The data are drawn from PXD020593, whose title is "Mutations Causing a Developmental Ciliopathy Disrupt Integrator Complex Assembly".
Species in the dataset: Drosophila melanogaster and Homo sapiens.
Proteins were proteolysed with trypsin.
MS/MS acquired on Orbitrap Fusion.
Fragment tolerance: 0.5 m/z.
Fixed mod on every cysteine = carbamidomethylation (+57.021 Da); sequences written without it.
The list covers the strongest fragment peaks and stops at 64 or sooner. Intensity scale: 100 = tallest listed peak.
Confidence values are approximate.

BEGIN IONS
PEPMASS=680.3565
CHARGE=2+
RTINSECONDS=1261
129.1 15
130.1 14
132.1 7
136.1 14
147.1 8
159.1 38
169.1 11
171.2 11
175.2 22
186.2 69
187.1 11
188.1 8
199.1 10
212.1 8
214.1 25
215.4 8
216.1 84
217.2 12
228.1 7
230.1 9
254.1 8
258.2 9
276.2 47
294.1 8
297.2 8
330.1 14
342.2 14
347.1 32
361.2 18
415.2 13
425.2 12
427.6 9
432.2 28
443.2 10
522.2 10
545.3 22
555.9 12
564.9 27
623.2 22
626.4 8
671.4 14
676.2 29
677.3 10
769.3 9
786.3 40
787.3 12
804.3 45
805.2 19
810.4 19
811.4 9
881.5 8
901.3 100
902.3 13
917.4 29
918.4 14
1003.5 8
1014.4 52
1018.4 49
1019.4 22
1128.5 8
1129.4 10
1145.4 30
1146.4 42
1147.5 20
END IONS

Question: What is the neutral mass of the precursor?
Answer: 1358.698 Da, where the mass equals 2 times (m/z − 1.00728).

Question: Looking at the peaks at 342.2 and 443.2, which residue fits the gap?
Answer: They sit 101.0 apart, and that matches threonine (T) (residue mass 101.0).

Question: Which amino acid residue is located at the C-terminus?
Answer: Arginine (R)

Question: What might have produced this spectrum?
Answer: NVQTLQMIAGER (confidence 99%)

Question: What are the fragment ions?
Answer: 186.2 (a2), 1018.4 (y9), 804.3 (y7), 1146.4 (y10), 676.2 (y6), 917.4 (y8), 432.2 (y4), 214.1 (b2), 623.2 (y11 2+), 1019.4 (y9 isotope), 545.3 (y5), 175.2 (y1), 1147.5 (y10 isotope), 805.2 (y7 isotope), 361.2 (y3), 342.2 (b3), 918.4 (y8 isotope), 671.4 (precursor-H2O 2+), 415.2 (a4 or y4-NH3), 425.2 (b4-H2O), 677.3 (y6 isotope), 443.2 (b4), 1129.4 (y10-NH3), 1128.5 (y10-H2O)